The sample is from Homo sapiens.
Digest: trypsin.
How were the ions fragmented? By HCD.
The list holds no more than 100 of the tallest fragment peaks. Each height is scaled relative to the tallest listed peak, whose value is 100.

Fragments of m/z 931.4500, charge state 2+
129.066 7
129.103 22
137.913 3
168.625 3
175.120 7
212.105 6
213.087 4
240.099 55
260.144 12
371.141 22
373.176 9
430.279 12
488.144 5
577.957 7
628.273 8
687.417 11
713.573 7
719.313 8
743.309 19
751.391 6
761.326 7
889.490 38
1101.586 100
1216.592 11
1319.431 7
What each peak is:
ion	m/z
y11	1101.59
b2-H2O	240.10
y9	889.49
b3-H2O	371.14
b6-H2O	743.31
y4	430.28
int. MK	260.14
y12	1216.59
y7	687.42
int. KED	373.18
b5-H2O	628.27
b6	761.33
y1	175.12
int. DP	213.09
Sequences that fit: {"[+42.0106]-SQMKEDPDMASAVAAIR": 0.90}
Modifications: acetylation on the N-terminus
Molecular formula: C76H128N22O28S2
Precursor error: +7.8 ppm
Source protein: Translation initiation factor eIF2B subunit alpha (EIF2B1, Q14232)
Position in protein: 12-28
Organism: Homo sapiens